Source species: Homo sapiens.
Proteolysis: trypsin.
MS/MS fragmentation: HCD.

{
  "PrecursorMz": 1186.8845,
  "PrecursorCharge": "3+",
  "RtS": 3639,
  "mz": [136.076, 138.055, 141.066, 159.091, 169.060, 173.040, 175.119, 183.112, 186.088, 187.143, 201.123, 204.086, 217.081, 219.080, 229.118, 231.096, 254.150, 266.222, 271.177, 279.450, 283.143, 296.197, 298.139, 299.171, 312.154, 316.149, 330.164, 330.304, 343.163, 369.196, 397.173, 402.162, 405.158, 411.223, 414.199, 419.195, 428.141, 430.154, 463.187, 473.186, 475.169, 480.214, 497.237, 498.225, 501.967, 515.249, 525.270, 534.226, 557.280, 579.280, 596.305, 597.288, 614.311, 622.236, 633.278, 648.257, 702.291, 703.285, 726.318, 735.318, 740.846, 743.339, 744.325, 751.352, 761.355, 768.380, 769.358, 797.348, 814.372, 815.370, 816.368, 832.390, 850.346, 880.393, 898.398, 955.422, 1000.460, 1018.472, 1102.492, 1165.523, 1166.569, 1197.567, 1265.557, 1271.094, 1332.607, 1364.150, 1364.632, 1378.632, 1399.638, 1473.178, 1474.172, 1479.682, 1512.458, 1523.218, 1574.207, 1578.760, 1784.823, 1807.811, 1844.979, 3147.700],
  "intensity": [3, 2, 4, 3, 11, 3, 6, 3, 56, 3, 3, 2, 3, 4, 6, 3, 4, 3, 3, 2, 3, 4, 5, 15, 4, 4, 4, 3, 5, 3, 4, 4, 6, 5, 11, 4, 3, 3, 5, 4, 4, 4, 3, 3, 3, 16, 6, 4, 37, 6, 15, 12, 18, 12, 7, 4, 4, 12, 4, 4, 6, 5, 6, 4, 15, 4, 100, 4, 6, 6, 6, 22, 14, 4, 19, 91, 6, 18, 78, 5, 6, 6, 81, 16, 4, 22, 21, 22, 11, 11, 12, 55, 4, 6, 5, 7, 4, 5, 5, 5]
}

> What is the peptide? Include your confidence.
ANIDTVM(+15.99)AWFTEEDLDLVTLYFGEPDSTGHR
Match confidence: very strong
Also possible: nothing close

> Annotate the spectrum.
175.119 -> y1, 369.196 -> y3, 557.280 -> y5, 769.358 -> y7, 898.398 -> y8, 955.422 -> y9, 1102.492 -> y10, 1265.557 -> y11, 633.278 -> y11²⁺, 1378.632 -> y12, 1479.682 -> y13, 1578.760 -> y14, 1197.567 -> y21²⁺, 1271.094 -> y22²⁺, 1364.150 -> y23²⁺, 1399.638 -> y24²⁺, 1473.178 -> y25²⁺, 186.088 -> b2, 299.171 -> b3, 414.199 -> b4, 515.249 -> b5, 614.311 -> b6, 761.355 -> b7, 832.390 -> b8, 1018.472 -> b9, 1165.523 -> b10, 751.352 -> y7-H2O, 880.393 -> y8-H2O, 169.060 -> b2-NH3, 397.173 -> b4-NH3, 497.237 -> b5-H2O, 498.225 -> b5-NH3, 596.305 -> b6-H2O, 597.288 -> b6-NH3, 743.339 -> b7-H2O, 744.325 -> b7-NH3, 814.372 -> b8-H2O, 815.370 -> b8-NH3, 1000.460 -> b9-H2O, 271.177 -> a3, 183.112 -> TV-H2O internal, 201.123 -> TV internal, 217.081 -> DT internal, 219.080 -> M(+15.99)A internal, 229.118 -> ID internal, 231.096 -> TE internal, 298.139 -> DTV-H2O internal, 312.154 -> IDT-H2O internal, 316.149 -> DTV internal, 330.164 -> IDT internal, 343.163 -> NID internal, 405.158 -> M(+15.99)AW internal, 419.195 -> TVM(+15.99)A internal, 463.187 -> DTVM(+15.99) internal, 473.186 -> EDLD internal, 475.169 -> TEED internal, 525.270 -> TLYF internal, 136.076 -> imm. Y, 159.091 -> imm. W, 816.368 -> b8-NH3 iso1

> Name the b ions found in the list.
b2, b3, b4, b5, b6, b7, b8, b9 and b10.

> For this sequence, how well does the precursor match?
The calculated m/z is 1186.8838, so the error is +0.6 ppm.

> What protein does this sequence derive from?
Ectonucleotide pyrophosphatase/phosphodiesterase family member 7 (ENPP7, Q6UWV6), residues 174 to 204.

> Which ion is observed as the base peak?
The ion y7 gives the peak at m/z 769.358; it corresponds to the last 7 residues (PDSTGHR), charge 1+.